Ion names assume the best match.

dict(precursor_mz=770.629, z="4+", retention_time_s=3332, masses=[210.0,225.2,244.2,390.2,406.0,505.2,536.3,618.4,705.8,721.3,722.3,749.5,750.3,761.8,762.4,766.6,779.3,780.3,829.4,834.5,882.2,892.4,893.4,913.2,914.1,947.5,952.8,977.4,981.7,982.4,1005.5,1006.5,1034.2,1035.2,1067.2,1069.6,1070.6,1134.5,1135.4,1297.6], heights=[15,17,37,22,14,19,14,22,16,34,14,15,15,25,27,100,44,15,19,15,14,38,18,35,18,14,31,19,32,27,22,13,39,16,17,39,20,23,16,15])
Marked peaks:
mz,ion
1069.6,y18²⁺
1034.2,y17²⁺
913.2,y15²⁺
721.3,y6
981.7,y25³⁺
952.8,y24³⁺
618.4,y5
390.2,y3
829.4,b7
977.4,y16²⁺
505.2,y4
225.2,b2
1067.2,b18²⁺
834.5,y7
749.5,b19³⁺
947.5,y8
722.3,y6 M+1
Possible sequences:
* HSTIFENLANKADRDQYELLCLDNTR (near certain, 99%)
Molecular formula: C131H207N39O45S
Monoisotopic mass: 3078.4829 Da
Matched intensity: 42%
Bonds covered: 13 of 25
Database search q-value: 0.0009
Protein: Serotransferrin (TF, P02787)
Position in protein: 226-251
Protein's organism: Homo sapiens
Neutral mass: 3078.487 Da

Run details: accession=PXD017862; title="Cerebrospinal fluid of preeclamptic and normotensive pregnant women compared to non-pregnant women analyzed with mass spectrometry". Organism(s): Homo sapiens. The sample: material: cerebrospinal fluid. The digestion used trypsin. Mass spectrometer: Orbitrap Fusion Lumos. Fragmentation method: HCD. Fragments were measured at unit resolution, so match them within 0.5 m/z.